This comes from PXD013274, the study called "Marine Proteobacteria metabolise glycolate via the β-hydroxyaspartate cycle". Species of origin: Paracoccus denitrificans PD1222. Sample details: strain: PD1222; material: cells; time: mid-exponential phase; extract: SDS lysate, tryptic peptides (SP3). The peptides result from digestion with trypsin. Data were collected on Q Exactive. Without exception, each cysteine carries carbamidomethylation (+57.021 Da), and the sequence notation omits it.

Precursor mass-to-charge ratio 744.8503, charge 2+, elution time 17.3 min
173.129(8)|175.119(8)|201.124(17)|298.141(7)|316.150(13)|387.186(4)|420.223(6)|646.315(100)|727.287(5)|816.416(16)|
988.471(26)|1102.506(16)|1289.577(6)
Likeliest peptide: VTDANGDAVPETGSR
P(correct): 0.99
Theoretical neutral mass: 1487.6852 Da
Bonds covered: 8 of 14
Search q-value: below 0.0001
Protein: Hydrogenobyrinate a,c-diamide synthase (cobB, A1B534)
Organism: Paracoccus denitrificans
Peak labels: 173.129 is a2 | 175.119 is y1 | 201.124 is b2 | 298.141 is b3-H2O | 316.150 is b3 | 387.186 is b4 | 420.223 is y4 | 646.315 is y6 | 727.287 is b8-NH3 | 816.416 is y8 | 988.471 is y10 | 1102.506 is y11